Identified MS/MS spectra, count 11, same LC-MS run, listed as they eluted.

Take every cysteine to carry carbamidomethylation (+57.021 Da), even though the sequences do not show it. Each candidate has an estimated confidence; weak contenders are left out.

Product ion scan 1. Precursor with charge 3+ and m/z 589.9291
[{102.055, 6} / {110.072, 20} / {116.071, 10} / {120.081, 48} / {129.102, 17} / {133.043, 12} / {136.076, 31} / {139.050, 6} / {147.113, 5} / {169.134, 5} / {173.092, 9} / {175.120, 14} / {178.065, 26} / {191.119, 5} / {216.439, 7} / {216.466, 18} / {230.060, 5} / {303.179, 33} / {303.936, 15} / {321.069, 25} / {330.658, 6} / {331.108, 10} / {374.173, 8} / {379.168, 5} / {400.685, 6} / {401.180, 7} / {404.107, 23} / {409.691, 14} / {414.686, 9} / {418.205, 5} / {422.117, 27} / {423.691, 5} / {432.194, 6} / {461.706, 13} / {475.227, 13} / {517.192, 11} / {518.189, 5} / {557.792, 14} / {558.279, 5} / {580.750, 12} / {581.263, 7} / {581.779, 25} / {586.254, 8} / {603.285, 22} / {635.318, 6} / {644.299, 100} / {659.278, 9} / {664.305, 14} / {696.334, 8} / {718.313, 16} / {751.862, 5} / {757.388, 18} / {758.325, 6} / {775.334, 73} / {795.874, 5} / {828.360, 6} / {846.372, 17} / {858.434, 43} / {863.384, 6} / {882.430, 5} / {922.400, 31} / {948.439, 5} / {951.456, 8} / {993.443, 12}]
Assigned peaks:
175.120 y1+ +R
475.227 y4+ +NGE
603.285 y5+ +Q
718.313 y6+ +D
922.400 y8+ +FG
461.706 y8++
775.334 b7+
846.372 b8+ +A
423.691 b8++
993.443 b9+ +F
586.254 y5-NH3+
379.168 b7-H2O++
828.360 b8-H2O+
414.686 b8-H2O++
102.055 Imm-E
110.072 Imm-H
120.081 Imm-F
136.076 Imm-Y
Assignment: HKDGSYSAFGDQNGER
Chance of being right: 90%
Modified residues: none
Intensity explained: 36%
Bond coverage: 7 of 15
Measured neutral mass: 1766.765 Da
Order not shown by the fragments: H1-S7, N13-E15
Another precursor seems to contribute: CCTLPEDQR, 2+, precursor 589.75. Ions: y2+ 303.179, b2+ 321.069, y3+ 418.205, b3+ 422.117, y5+ 644.299, y6+ 757.388, y7+ 858.434

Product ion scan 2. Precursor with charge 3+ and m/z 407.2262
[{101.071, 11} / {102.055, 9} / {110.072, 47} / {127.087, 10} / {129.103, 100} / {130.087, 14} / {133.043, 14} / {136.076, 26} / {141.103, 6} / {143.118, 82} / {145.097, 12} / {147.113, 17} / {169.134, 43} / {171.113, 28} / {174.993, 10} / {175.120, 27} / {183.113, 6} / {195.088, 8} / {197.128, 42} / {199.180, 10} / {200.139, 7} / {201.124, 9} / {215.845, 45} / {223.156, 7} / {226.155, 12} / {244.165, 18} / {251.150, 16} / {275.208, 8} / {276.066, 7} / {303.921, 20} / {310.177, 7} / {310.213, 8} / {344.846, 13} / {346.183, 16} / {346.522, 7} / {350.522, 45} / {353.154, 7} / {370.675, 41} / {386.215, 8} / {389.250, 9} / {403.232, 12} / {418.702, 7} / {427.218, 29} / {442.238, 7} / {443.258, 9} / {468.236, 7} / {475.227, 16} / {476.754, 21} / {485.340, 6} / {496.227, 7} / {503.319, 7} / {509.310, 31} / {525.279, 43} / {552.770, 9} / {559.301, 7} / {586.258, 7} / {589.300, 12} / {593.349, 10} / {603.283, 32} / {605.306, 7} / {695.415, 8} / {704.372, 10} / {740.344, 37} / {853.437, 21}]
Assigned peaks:
175.120 y1+ +R
346.183 y3+ +GN
475.227 y4+ +E
603.283 y5+ +Q
740.344 y6+ +H
370.675 y6++
853.437 y7+ +I
427.218 y7++
476.754 y8++ +V
525.279 y9++ +P
350.522 y9+++
171.113 b2+ +AV
586.258 y5-NH3+
418.702 y7-NH3++
468.236 y8-NH3++
143.118 a2+
310.213 internal-PVI
704.372 internal-PVIHQE
101.071 Imm-Q
102.055 Imm-E
110.072 Imm-H
Assignment: AVPVIHQEGNR
Chance of being right: 90%
Modified residues: none
Intensity explained: 46%
Bond coverage: 8 of 10
Measured neutral mass: 1218.657 Da
Order not shown by the fragments: A1-V2, G9-N10

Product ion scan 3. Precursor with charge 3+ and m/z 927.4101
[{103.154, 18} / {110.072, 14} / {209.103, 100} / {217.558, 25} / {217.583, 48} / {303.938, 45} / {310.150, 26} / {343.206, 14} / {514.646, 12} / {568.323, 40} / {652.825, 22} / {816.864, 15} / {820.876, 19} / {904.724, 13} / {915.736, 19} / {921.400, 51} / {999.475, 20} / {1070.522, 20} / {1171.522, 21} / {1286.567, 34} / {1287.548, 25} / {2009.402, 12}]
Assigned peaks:
343.206 y3+ +PAR
568.323 y6+ +PGA
999.475 y10+
1070.522 y11+ +A
652.825 y13++ +PH
1171.522 y22++
1286.567 y24++ +TE
209.103 b2+ +AH
310.150 b3+ +T
921.400 prec-H2O+++
110.072 Imm-H
Assignment: AHTESCSCSLQQSPHADNTTPGAPAR
Chance of being right: 90%
Modified residues: only the fixed ones
Intensity explained: 59%
Bond coverage: 8 of 25
Measured neutral mass: 2779.208 Da
Order not shown by the fragments: A1-H2, S5-S13, P14-H15, D17-T20, P21-A23, P24-R26

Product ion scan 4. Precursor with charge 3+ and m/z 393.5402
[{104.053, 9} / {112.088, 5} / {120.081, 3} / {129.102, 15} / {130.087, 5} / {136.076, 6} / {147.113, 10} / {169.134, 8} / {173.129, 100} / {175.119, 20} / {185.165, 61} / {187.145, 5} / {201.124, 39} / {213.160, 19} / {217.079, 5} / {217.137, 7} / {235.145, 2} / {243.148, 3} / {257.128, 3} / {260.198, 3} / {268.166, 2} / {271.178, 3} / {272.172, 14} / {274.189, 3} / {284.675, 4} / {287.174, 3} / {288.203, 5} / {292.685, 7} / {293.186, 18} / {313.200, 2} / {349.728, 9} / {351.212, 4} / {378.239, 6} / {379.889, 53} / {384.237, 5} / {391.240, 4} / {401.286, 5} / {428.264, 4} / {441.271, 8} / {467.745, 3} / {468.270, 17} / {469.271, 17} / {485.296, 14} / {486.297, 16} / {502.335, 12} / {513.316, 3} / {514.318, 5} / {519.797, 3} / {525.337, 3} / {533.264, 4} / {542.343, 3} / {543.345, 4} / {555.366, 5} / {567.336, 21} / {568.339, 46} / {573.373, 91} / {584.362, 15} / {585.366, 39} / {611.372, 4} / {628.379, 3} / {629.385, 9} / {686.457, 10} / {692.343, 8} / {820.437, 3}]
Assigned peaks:
147.113 y1+ +K
260.198 y2+ +L
391.240 y3+ +M
692.343 y5+ +WD
820.437 y6+ +K
467.745 y7++ +N
533.264 y8++ +M
129.102 y1-H2O+
130.087 y1-NH3+
217.137 a2+
104.053 Imm-M
Assignment: IMNKWDMLK
Chance of being right: 90%
Modified residues: none
Intensity explained: 8%
Bond coverage: 7 of 8
Measured neutral mass: 1177.599 Da
Order not shown by the fragments: W5-D6
Another precursor seems to contribute: VIATLLR, 2+, precursor 393.27. Ions: y1+ 175.119, b2+ 213.160, y2+ 288.203, y3+ 401.286, y4+ 502.335, y5+ 573.373, y6+ 686.457

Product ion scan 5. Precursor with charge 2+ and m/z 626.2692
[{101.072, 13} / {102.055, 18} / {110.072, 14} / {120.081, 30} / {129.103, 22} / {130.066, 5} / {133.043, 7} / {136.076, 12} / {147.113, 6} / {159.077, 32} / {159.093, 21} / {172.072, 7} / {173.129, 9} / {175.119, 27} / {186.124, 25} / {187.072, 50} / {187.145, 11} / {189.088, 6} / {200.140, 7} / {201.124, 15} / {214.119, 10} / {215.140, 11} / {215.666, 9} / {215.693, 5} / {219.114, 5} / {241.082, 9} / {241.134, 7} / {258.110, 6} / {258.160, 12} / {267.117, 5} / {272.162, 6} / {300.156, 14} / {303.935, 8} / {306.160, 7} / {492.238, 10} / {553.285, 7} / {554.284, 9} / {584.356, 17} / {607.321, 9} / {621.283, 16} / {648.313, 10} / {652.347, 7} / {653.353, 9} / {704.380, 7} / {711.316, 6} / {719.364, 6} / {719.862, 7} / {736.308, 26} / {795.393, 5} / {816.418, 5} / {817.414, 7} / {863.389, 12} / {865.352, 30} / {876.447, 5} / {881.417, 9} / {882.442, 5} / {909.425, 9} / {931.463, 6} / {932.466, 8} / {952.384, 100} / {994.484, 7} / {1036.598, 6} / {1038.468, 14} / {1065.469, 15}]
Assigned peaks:
175.119 y1+ +R
306.160 y2+ +M
492.238 y3+ +W
621.283 y4+ +E
736.308 y5+ +D
865.352 y6+ +E
952.384 y7+ +S
1065.469 y8+ +L
187.072 b2+ +DA
300.156 b3+ +L
159.077 a2+
272.162 a3+
173.129 internal-LS-CO
201.124 internal-LS
102.055 Imm-E
159.093 Imm-W
Assignment: DALSEDEWMR
Chance of being right: 99%
Modified residues: none
Intensity explained: 47%
Bond coverage: 8 of 9
Measured neutral mass: 1250.524 Da
Order not shown by the fragments: D1-A2

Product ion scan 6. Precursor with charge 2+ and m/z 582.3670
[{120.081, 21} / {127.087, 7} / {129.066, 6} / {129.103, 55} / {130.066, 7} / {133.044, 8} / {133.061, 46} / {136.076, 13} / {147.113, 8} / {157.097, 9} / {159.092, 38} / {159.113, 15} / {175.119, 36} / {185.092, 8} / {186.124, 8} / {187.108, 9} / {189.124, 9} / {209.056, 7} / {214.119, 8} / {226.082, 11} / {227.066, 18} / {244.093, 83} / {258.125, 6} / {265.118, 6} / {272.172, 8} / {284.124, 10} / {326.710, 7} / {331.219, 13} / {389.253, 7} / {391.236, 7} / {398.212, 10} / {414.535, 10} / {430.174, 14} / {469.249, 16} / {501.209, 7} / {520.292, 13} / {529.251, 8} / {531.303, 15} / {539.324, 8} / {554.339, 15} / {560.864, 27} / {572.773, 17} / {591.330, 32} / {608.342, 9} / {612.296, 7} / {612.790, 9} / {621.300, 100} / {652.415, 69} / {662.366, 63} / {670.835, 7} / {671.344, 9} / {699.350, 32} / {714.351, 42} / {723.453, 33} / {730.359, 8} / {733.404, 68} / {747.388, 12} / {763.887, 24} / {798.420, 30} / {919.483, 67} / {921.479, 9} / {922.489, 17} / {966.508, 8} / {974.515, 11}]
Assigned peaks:
147.113 y1+ +K
554.339 y4+ +LFF
391.236 y6++ +RA
129.103 y1-H2O+
608.342 y5-NH3+
120.081 Imm-F
Assignment: LGVLRALFFK
Chance of being right: 85%
Modified residues: none
Intensity explained: 9%
Bond coverage: 3 of 9
Measured neutral mass: 1162.719 Da
Order not shown by the fragments: L1-L4, R5-A6, L7-F9
Another precursor seems to contribute: DQWAAAMTLR, 2+, precursor 581.79. Ions: y1+ 175.119, b2+ 244.093, y3+ 389.253, b3+ 430.174, b4+ 501.209, y4+ 520.292, y5+ 591.330, y6+ 662.366, y7+ 733.404, y8+ 919.483

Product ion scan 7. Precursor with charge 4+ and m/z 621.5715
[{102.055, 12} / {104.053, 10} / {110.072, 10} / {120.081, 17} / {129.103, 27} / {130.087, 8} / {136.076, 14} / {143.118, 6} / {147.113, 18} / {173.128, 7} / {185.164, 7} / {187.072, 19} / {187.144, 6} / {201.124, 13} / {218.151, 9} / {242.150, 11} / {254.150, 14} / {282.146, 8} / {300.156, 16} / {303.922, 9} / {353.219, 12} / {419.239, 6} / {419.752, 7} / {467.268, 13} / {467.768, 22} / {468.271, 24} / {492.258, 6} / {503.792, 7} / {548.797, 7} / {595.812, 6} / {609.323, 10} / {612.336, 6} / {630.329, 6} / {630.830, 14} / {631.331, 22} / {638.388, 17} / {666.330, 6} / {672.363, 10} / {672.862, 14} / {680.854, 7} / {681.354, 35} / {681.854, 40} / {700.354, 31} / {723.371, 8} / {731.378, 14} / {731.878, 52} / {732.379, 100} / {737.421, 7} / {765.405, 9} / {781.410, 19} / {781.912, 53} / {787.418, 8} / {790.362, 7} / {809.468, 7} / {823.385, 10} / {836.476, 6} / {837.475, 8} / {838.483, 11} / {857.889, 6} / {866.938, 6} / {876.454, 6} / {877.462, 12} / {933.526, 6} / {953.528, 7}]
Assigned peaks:
147.113 y1+ +K
638.388 y5+
419.752 y7++ +SL
953.528 y8+ +D
612.336 b6+
492.258 b9++ +SHF
548.797 b10++ +L
700.354 b13++ +TSD
823.385 b15++ +MD
129.103 y1-H2O+
130.087 y1-NH3+
468.271 y8-H2O++
857.889 b16-H2O++
282.146 internal-GEL-H2O
300.156 internal-GEL
102.055 Imm-E
104.053 Imm-M
110.072 Imm-H
120.081 Imm-F
136.076 Imm-Y
Assignment: GRGELVSHFLTSDMDSLSYLKK
Chance of being right: 90%
Modified residues: none
Intensity explained: 28%
Bond coverage: 8 of 21
Measured neutral mass: 2482.257 Da
Order not shown by the fragments: G1-V6, S7-F9, T11-D13, S16-L17, S18-K21

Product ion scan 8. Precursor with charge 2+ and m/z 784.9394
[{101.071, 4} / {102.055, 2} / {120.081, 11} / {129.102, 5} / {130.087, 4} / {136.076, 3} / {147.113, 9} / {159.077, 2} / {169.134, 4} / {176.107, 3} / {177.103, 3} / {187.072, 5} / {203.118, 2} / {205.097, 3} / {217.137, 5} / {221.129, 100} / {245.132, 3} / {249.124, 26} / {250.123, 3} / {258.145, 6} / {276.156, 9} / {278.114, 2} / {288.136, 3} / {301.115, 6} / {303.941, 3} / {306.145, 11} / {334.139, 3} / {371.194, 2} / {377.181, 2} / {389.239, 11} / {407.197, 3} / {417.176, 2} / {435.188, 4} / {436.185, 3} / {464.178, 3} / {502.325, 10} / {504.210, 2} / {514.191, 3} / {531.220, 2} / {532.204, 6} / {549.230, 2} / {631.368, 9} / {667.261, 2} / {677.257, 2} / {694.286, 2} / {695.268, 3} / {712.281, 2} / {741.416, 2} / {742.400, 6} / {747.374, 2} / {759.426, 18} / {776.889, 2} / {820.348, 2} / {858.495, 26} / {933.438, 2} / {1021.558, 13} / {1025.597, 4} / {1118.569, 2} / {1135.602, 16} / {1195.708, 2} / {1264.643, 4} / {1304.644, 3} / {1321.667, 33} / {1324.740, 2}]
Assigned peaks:
147.113 y1+ +K
1025.597 y9+
1195.708 y11+ +GI
1324.740 y12+ +E
245.132 b2+ +LM
129.102 y1-H2O+
130.087 y1-NH3+
217.137 a2+
102.055 Imm-E
Assignment: LMEGITDSLHLLVK
Chance of being right: 90%
Modified residues: none
Intensity explained: 8%
Bond coverage: 4 of 13
Measured neutral mass: 1567.864 Da
Order not shown by the fragments: L1-M2, G4-I5, T6-V13
Another precursor seems to contribute: TFGENYVQELLEK, 2+, precursor 785.39. Ions: b2+ 249.124, y2+ 276.156, b3+ 306.145, y3+ 389.239, b4+ 435.188, y4+ 502.325, b5+ 549.230, y5+ 631.368, y6+ 759.426, y7+ 858.495, y8+ 1021.558, y9+ 1135.602, y10+ 1264.643, y11+ 1321.667

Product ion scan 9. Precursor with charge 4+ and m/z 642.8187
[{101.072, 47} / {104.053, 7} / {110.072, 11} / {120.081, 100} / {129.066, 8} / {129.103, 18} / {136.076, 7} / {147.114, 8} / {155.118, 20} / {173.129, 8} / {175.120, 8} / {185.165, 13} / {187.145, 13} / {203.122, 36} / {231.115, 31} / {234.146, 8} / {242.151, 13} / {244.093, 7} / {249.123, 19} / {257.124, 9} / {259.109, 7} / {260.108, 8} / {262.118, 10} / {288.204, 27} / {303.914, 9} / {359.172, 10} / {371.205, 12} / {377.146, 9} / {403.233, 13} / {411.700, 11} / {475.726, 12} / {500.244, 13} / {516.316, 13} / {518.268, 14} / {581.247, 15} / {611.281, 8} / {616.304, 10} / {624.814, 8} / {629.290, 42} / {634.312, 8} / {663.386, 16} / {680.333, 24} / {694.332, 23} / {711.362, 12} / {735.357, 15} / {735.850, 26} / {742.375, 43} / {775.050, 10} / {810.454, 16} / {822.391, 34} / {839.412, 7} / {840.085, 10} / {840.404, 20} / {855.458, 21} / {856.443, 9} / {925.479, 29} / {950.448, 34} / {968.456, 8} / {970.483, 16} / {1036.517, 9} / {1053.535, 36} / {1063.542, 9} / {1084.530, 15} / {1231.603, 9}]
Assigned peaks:
147.114 y1+ +K
234.146 y2+ +S
371.205 y3+ +H
500.244 y4+ +E
629.290 y5+ +E
742.375 y6+ +I
855.458 y7+ +L
970.483 y8+ +D
1084.530 y9+ +N
1231.603 y10+ +F
616.304 y10++
680.333 y12++ +GA
840.404 b7+
968.456 b8+ +Q
129.103 y1-H2O+
611.281 y5-H2O+
735.357 y13-H2O++
735.850 y13-NH3++
259.109 b2-H2O+
581.247 b5-H2O+
694.332 b6-H2O+
822.391 b7-H2O+
411.700 b7-H2O++
950.448 b8-H2O+
475.726 b8-H2O++
1063.542 b9-H2O+
624.814 b11-H2O++
249.123 a2+
129.066 internal-GA
242.151 internal-LQ
257.124 internal-QQ
262.118 internal-FN
377.146 internal-FND
101.072 Imm-Q
110.072 Imm-H
120.081 Imm-F
Assignment: EFANHLQQLQGAFNDLIEEHSK
Chance of being right: 99%
Modified residues: none
Intensity explained: 63%
Bond coverage: 13 of 21
Measured neutral mass: 2567.246 Da
Order not shown by the fragments: E1-Q7, L9-Q10, G11-A12
Another precursor seems to contribute: VMQDFFIDLR, 2+, precursor 642.33. Ions: y1+ 175.120, b2+ 231.115, y2+ 288.204, y3+ 403.233, y4+ 516.316, y5+ 663.386, y6+ 810.454, y7+ 925.479, y8+ 1053.535

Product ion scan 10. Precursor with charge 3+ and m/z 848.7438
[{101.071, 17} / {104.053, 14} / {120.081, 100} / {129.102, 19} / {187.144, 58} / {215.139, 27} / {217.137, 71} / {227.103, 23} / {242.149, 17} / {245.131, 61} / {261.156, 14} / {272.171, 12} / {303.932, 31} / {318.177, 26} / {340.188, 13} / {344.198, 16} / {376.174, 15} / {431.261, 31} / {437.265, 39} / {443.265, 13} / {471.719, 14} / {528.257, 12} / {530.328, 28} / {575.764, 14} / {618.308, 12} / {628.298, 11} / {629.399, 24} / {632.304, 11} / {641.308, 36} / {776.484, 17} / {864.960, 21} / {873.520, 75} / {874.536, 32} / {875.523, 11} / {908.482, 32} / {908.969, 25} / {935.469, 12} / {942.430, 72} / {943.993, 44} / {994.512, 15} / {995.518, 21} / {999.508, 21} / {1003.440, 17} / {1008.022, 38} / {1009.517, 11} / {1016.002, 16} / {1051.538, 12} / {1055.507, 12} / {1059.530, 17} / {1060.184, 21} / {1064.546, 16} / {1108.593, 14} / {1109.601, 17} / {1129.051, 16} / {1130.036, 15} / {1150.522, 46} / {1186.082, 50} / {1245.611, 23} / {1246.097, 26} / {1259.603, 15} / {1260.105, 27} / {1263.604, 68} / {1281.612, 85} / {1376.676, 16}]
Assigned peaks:
528.257 y4+
942.430 y8+
471.719 y8++
1055.507 y9+ +L
1281.612 y11+ +PE
641.308 y11++
245.131 b2+ +MI
376.174 b3+ +M
1263.604 b11+
632.304 y11-H2O++
618.308 b5-H2O+
1245.611 b11-H2O+
217.137 a2+
340.188 internal-PEL
104.053 Imm-M
120.081 Imm-F
Assignment: MIMFLDELGNVPELPDTTEHSR
Chance of being right: 90%
Modified residues: none
Intensity explained: 35%
Bond coverage: 6 of 21
Measured neutral mass: 2543.210 Da
Order not shown by the fragments: M1-I2, F4-V11, P12-E13, P15-T18, E19-R22
Another precursor seems to contribute: TLDSWRDEFLIQASPRDPENFPFVVLGNK, 4+, precursor 848.43. Ions: b2+ 215.139, y2+ 261.156, y3+ 318.177, y4+ 431.261, y5+ 530.328, y6+ 629.399, y8+ 873.520, b9+ 1150.522

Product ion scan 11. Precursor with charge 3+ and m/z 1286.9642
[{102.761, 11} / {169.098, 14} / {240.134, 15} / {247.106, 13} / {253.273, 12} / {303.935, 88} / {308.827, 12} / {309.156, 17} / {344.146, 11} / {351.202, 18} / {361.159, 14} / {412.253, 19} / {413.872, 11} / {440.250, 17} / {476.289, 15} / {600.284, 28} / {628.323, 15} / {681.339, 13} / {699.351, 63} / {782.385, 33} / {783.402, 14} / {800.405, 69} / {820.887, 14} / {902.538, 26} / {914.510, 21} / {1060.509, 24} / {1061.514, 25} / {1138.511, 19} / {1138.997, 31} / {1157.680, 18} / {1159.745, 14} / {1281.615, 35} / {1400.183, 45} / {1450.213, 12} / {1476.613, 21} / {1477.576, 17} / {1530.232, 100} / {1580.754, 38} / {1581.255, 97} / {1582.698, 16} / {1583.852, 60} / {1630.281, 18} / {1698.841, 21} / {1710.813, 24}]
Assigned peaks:
476.289 y4+
902.538 y8+
1157.680 y11+ +AAL
1583.852 y15+
1400.183 y25++
1530.232 y27++ +PY
1580.754 y28++ +T
1630.281 y29++ +V
169.098 b2+ +AP
240.134 b3+ +A
440.250 b5+ +SL
600.284 b6+ +C
699.351 b7+ +V
800.405 b8+ +T
1060.509 b10+ +PY
1138.511 b20++
309.156 b4-H2O+
681.339 b7-H2O+
782.385 b8-H2O+
412.253 a5+
1061.514 b10+ isotope
1581.255 y28++ isotope
Assignment: APASLCVTPYPEPSECSWKDPEAEAALELALSITR
Chance of being right: 85%
Modified residues: only the fixed ones
Intensity explained: 63%
Bond coverage: 11 of 34
Measured neutral mass: 3857.871 Da
Order not shown by the fragments: A1-P2, S4-L5, P9-Y10, P11-D20, P21-E24, A25-L27, E28-L31, S32-R35

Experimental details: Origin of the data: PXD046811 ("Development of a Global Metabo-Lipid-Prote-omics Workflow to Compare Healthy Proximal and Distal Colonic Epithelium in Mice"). The sample comes from Mus musculus. The sample: genotype: wild type; health: healthy. Peptides were generated by digestion with trypsin. Fragmentation by HCD; spectra measured on Q Exactive HF-X.